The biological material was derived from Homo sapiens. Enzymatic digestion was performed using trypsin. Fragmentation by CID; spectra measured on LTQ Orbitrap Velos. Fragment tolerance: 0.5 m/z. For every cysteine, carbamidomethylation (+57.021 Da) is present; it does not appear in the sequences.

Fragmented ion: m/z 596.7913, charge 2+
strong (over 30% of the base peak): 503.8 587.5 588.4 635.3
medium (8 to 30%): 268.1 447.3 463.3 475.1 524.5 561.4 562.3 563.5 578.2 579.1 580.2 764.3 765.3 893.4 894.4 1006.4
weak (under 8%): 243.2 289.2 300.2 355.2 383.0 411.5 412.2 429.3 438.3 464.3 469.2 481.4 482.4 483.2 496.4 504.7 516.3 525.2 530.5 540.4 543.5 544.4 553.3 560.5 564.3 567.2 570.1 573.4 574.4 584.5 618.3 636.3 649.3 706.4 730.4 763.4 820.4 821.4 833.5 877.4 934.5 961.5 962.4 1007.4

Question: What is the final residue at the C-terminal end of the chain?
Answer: R (arginine).

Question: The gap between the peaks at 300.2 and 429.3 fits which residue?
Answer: Here the gap is 129.1, a match for glutamate (E) with its residue mass of 129.0.

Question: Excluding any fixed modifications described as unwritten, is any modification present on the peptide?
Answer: No, there is none to report.

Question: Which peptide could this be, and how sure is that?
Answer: SVIEEGDCKR, probability 99%

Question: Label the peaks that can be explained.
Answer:
b3 300.2
b4 429.3
y7²⁺ 447.3
y3 463.3
y3 iso1 464.3
y8²⁺ 503.8
y4 578.2
parent-H2O²⁺ 587.5
y5-NH3 618.3
y5 635.3
y5 iso1 636.3
b7 730.4
y6 764.3
y6 iso1 765.3
y7 893.4
y7 iso1 894.4
y8 1006.4
y8 iso1 1007.4

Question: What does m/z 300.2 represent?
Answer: Ion b3 is the peak at m/z 300.2: the first 3 residues (SVI), charge 1+.